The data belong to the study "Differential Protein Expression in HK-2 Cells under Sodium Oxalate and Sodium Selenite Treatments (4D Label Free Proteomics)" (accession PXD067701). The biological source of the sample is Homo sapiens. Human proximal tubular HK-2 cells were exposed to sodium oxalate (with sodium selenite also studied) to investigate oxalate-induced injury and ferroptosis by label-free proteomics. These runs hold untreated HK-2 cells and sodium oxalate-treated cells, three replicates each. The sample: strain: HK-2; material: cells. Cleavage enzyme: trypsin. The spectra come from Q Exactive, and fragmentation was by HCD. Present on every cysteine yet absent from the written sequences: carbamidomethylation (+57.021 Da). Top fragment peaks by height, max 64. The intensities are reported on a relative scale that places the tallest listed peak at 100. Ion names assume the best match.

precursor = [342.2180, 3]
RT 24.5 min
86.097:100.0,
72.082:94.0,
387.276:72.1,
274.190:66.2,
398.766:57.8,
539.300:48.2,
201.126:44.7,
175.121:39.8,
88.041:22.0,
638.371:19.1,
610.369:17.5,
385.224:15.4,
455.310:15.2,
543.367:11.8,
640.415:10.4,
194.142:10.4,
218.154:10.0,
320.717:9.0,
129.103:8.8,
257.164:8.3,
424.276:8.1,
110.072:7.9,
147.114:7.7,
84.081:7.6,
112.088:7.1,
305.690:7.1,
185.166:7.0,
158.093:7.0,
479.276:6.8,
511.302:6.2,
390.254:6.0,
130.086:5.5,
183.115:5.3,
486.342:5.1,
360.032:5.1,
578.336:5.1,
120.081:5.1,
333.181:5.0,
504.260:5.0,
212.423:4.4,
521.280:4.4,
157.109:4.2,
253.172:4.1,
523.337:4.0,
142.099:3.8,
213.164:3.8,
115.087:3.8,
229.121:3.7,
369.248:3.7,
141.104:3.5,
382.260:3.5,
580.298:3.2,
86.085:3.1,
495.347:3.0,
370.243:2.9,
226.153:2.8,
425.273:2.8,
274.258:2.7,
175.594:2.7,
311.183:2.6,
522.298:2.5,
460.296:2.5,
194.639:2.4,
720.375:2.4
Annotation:
86.097: L/I immonium
72.082: V immonium
387.276: y3
274.190: y2
398.766: y7^2+
539.300: b5
201.126: a2
175.121: y1
88.041: a1
638.371: b6
385.224: b3
455.310: y8^2+
543.367: y5
194.142: y3^2+
320.717: y6^2+
257.164: y2-NH3
112.088: R-NH3 immonium
185.166: int(VI-CO)
158.093: y1-NH3
511.302: a5
390.254: y7-NH3^2+
486.342: y4
157.109: y1-H2O
213.164: int(VI)
229.121: b2
Call: DLRPGVIVR [confident]
Calculated mass: 1023.6189 Da
Precursor mass error: +12.9 ppm
Bond coverage: 8 of 8
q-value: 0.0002